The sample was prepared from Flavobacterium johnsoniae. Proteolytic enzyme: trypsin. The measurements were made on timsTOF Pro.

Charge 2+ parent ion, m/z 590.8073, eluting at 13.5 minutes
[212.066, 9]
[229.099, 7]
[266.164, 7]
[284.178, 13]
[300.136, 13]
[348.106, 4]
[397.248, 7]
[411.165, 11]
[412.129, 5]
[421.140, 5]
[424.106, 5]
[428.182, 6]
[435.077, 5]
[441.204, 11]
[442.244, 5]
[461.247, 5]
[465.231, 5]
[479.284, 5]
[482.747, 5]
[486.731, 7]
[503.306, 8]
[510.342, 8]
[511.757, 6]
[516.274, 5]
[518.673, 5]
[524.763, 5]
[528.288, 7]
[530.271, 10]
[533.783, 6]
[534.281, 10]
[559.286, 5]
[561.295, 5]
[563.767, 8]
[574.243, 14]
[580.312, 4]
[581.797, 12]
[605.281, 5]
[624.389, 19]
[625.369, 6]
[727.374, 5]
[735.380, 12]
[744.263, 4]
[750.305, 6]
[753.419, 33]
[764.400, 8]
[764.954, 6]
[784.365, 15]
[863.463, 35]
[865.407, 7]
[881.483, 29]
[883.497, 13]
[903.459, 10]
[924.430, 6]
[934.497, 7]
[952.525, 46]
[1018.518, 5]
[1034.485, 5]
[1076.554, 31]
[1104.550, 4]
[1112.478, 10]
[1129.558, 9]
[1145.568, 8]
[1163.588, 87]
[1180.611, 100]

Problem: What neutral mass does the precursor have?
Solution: The expression (m/z − 1.00728) × 2 evaluates to 1179.600 Da.

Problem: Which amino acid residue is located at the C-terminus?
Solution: Lysine, written K.

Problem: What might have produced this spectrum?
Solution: NNAQENLIHK - 99%

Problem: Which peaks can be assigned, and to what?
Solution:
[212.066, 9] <b2-17>
[229.099, 7] <?>
[266.164, 7] <?>
[284.178, 13] <?>
[300.136, 13] <b3>
[348.106, 4] <?>
[397.248, 7] <y3>
[411.165, 11] <b4-17>
[412.129, 5] <?>
[421.140, 5] <?>
[424.106, 5] <?>
[428.182, 6] <b4>
[435.077, 5] <?>
[441.204, 11] <?>
[442.244, 5] <?>
[461.247, 5] <?>
[465.231, 5] <?>
[479.284, 5] <?>
[482.747, 5] <?>
[486.731, 7] <?>
[503.306, 8] <?>
[510.342, 8] <y4>
[511.757, 6] <?>
[516.274, 5] <?>
[518.673, 5] <?>
[524.763, 5] <?>
[528.288, 7] <?>
[530.271, 10] <?>
[533.783, 6] <y9^2>
[534.281, 10] <?>
[559.286, 5] <?>
[561.295, 5] <?>
[563.767, 8] <?>
[574.243, 14] <?>
[580.312, 4] <?>
[581.797, 12] <precursor-18^2>
[605.281, 5] <?>
[624.389, 19] <y5>
[625.369, 6] <?>
[727.374, 5] <?>
[735.380, 12] <?>
[744.263, 4] <?>
[750.305, 6] <?>
[753.419, 33] <y6>
[764.400, 8] <?>
[764.954, 6] <?>
[784.365, 15] <b7>
[863.463, 35] <y7-18>
[865.407, 7] <?>
[881.483, 29] <y7>
[883.497, 13] <?>
[903.459, 10] <?>
[924.430, 6] <?>
[934.497, 7] <y8-18>
[952.525, 46] <y8>
[1018.518, 5] <?>
[1034.485, 5] <b9>
[1076.554, 31] <?>
[1104.550, 4] <?>
[1112.478, 10] <?>
[1129.558, 9] <?>
[1145.568, 8] <?>
[1163.588, 87] <?>
[1180.611, 100] <precursor>

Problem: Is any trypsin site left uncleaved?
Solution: Zero.

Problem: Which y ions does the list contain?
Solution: y3, y4, y5, y6, y7, y8 and y9.